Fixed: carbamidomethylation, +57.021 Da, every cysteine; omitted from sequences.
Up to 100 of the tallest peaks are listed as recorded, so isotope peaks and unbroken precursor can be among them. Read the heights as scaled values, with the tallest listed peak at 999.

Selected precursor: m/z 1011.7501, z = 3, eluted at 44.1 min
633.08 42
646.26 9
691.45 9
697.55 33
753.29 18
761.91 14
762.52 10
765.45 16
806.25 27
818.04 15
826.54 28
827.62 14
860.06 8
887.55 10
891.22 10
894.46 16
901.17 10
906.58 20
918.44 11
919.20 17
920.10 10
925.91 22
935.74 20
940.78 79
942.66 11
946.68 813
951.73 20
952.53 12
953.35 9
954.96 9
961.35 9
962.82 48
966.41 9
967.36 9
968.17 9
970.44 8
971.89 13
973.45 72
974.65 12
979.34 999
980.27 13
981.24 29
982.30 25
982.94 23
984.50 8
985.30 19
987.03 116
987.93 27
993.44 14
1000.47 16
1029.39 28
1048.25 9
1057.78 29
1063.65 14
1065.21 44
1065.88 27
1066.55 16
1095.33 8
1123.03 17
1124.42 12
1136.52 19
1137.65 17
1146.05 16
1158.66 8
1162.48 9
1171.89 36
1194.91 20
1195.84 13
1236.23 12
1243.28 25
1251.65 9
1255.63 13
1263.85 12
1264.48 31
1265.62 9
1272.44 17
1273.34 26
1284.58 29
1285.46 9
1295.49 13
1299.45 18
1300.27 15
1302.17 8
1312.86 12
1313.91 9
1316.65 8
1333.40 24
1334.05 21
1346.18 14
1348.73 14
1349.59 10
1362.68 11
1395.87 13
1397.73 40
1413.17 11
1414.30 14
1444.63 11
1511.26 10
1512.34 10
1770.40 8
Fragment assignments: 697.55: y13++ | 826.54: y15++ | 1057.78: y18++ | 1171.89: y20++ | 1333.40: y22++ | 1397.73: y24++ | 806.25: b7 | 935.74: b16-H3PO4++ | 979.34: p-H3PO4+++
Rank 1: [Gln->pyro-Glu]-QKGAYCDLS[Phospho]S[Phospho]EEEEKAGNESLGVVYK (98%)
Modifications: cyclisation to pyroglutamate on the N-terminus, phosphorylation on S9 and phosphorylation on S10
Molecular formula: C122H191N31O53P2S
Calculated monoisotopic mass: 3032.2399 Da
Bonds covered: 7 of 25
Protein: RING finger protein 113A (Rnf113a2, Q9D7A3)
Residues: 76-101
Measured neutral mass: 3032.228 Da
Stretches of unproven order: Q1-K2, G3-A4, Y5-C6, S9-E11, E14-K26

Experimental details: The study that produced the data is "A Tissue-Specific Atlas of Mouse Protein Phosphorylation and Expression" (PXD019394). The material is from Mus musculus. Protease: trypsin. Mass spectrometer: LTQ Orbitrap. Fragmentation method: CID. The fragment scans are low resolution (about ±0.5 m/z).